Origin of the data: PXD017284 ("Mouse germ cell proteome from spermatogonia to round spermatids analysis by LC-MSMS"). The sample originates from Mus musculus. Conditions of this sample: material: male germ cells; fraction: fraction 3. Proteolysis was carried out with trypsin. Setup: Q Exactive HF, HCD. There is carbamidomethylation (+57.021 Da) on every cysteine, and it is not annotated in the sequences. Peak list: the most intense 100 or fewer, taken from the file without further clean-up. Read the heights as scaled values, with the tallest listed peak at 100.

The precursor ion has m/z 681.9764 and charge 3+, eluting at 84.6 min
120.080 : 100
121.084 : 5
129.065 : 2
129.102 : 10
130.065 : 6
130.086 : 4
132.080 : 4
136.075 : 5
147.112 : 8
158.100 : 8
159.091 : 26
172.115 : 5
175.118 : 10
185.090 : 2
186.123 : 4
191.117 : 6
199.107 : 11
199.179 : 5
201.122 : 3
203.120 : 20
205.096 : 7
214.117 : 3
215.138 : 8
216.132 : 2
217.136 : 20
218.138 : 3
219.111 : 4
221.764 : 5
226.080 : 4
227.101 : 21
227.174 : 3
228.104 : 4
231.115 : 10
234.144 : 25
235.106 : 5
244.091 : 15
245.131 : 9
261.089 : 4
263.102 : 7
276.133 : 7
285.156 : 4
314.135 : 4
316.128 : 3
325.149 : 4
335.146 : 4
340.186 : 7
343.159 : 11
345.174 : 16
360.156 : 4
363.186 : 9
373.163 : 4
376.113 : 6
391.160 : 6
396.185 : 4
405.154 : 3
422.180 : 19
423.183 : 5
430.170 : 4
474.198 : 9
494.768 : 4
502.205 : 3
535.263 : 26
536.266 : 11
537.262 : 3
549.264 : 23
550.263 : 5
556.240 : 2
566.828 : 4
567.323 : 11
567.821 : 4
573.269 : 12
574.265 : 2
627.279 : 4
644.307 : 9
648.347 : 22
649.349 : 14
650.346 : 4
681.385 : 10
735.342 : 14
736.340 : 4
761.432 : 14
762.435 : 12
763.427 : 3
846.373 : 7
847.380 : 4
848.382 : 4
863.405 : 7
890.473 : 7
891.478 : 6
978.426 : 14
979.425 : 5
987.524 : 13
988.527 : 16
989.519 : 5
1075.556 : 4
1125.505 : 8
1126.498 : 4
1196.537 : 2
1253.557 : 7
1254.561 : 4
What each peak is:
| m/z | ion |
|---|---|
| 147.11 | y1 +K |
| 234.14 | y2 +S |
| 363.19 | y3 +E |
| 549.26 | y4 +W |
| 735.34 | y5 +W |
| 863.41 | y6 +Q |
| 978.43 | y7 +D |
| 1125.51 | y8 +F |
| 1196.54 | y9 +A |
| 1253.56 | y10 +G |
| 627.28 | y10²⁺ |
| 231.12 | b2 +MV |
| 360.16 | b3 +E |
| 474.20 | b4 +N |
| 573.27 | b5 +V |
| 644.31 | b6 +A |
| 129.10 | y1-H2O |
| 130.09 | y1-NH3 |
| 216.13 | y2-H2O |
| 345.17 | y3-H2O |
| 846.37 | y6-NH3 |
| 556.24 | b5-NH3 |
| 203.12 | a2 |
| 129.07 | GA internal |
| 186.12 | NV-CO internal |
| 191.12 | AF-CO internal |
| 205.10 | FG internal |
| 214.12 | NV internal |
| 219.11 | AF internal |
| 226.08 | EN-H2O internal |
| 235.11 | FD-CO internal |
| 244.09 | EN internal |
| 263.10 | FD internal |
| 276.13 | AFG internal |
| 285.16 | NVA internal |
| 316.13 | WE internal |
| 325.15 | VEN-H2O internal |
| 343.16 | VEN internal |
| 373.16 | WW internal |
| 391.16 | FDQ internal |
| 430.17 | DQW internal |
| 502.21 | WWE internal |
| 120.08 | imm(F) |
| 159.09 | imm(W) |
| 121.08 | imm(F) iso1 |
| 550.26 | y4 iso1 |
| 736.34 | y5 iso1 |
| 847.38 | y6-NH3 iso1 |
| 979.43 | y7 iso1 |
| 1254.56 | y10 iso1 |
Top hit: MVENVAFGAFDQWWESK
Confidence in the match: very strong
Chemical formula: C95H130N22O27S
Calculated mass: 2042.9196 Da
Cleavages seen: 15 of 16
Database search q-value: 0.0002
Measured neutral mass: 2042.907 Da
Order not fixed by the main ion series: M1-V2
Likely interfering peptide: MLMEDFSLSPEIILSCR (3+), giving y1 175.12, b2 245.13, y2 335.15, y3 422.18, y4 535.26, y5 648.35, y6 761.43, y7 890.47, y8 987.52